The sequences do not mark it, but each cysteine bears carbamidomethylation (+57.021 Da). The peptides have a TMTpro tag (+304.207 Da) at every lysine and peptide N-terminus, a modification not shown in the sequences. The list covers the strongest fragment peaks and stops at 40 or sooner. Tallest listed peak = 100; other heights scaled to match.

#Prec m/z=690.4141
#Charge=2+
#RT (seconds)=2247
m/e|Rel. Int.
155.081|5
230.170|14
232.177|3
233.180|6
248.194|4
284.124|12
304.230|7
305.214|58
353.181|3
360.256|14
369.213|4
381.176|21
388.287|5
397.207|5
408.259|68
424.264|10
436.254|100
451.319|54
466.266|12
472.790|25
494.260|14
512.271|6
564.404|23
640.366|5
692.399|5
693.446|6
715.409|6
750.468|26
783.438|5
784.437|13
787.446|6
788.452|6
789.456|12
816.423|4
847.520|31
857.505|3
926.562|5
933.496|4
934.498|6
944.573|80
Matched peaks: y1 +K = 451.319; y2 +I = 564.404; y3 +E = 693.446; y4 +G = 750.468; y5 +P = 847.520; y5 2+ = 424.264; y6 +P = 944.573; y6 2+ = 472.790; b1 +M = 436.254; b5 = 816.423; y6-H2O = 926.562; a1 = 408.259; internal PG = 155.081; internal PGE = 284.124; internal PPGE = 381.176; internal PGEI = 397.207; internal PPGEI = 494.260; tag ion = 305.214
Top hit: MPPGEIK (confidence 0.99)
Modified residues: only the fixed ones | Formula: C50[13C]14H108N10[15N]4O16S | Theoretical neutral mass: 1378.8140 Da | Error: -0.2 ppm | Share of listed intensity explained: 79% | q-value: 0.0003 | Source protein: NADH dehydrogenase [ubiquinone] iron-sulfur protein 2, mitochondrial (Ndufs2, Q641Y2) | Organism: Rattus norvegicus | Order taken from the database: none

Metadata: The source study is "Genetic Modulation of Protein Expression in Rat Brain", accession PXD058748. Species of origin: Rattus norvegicus. Conditions of this sample: material: whole brain. The protein sample was treated with trypsin for digestion. The fragmentation method was HCD, and the measurements were made on Orbitrap Fusion.